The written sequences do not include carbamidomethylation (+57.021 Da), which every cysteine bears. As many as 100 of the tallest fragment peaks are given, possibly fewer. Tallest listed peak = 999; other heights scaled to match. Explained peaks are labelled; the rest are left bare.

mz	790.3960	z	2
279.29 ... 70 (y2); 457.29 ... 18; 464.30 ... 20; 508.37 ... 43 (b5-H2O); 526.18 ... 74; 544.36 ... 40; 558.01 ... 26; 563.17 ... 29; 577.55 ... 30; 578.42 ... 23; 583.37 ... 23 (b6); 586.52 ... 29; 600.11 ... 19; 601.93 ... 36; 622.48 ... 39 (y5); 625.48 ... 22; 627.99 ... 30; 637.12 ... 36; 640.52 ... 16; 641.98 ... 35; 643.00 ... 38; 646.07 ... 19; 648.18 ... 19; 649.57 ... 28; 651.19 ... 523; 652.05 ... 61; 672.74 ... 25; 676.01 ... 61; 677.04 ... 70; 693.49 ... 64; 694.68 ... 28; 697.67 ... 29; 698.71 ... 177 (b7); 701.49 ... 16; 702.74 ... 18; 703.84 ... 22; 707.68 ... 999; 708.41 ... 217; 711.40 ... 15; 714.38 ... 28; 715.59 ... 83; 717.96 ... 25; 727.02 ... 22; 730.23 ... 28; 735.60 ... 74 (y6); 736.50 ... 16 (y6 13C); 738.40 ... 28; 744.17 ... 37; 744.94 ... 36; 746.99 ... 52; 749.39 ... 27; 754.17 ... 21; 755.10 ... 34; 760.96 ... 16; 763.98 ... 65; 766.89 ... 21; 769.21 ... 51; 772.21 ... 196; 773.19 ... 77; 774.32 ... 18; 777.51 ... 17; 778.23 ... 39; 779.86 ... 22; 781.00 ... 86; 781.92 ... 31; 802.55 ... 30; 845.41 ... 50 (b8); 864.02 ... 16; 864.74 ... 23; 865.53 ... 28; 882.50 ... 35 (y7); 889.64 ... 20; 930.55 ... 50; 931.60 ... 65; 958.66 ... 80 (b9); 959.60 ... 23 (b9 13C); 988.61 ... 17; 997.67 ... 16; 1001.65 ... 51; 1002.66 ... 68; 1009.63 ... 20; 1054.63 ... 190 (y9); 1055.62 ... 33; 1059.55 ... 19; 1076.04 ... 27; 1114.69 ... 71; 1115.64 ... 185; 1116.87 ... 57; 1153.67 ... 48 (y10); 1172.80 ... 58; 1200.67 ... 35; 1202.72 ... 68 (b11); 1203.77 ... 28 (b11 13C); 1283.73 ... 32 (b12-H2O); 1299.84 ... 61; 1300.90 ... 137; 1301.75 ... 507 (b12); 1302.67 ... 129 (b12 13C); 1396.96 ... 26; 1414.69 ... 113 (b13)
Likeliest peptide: TLPDVGDFLDEVLF (prob. 99%)
Modifications: none
Formula: C74H110N14O24
Monoisotopic mass: 1578.7817 Da
Cleavages seen: 9 of 13
Protein match: Heterogeneous nuclear ribonucleoprotein U-like protein 1 (HNRNPUL1, Q9BUJ2)
Position in protein: 566-579
Species: Homo sapiens
Measured neutral mass: 1578.777 Da
Order taken from the database: T1-D4, D10-E11

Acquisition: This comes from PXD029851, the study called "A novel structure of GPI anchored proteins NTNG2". Sample organism: Homo sapiens. Recorded for this sample: strain: Expi293F; material: purified protein from PI-PLC-released cell supernatant; genotype: transient expression of HA-NTNG2; extract: HA affinity purification, in-gel chymotrypsin digest. Enzyme: chymotrypsin. Note that the instrument was LTQ Orbitrap Velos. Fragments were measured at unit resolution, so match them within 0.5 m/z.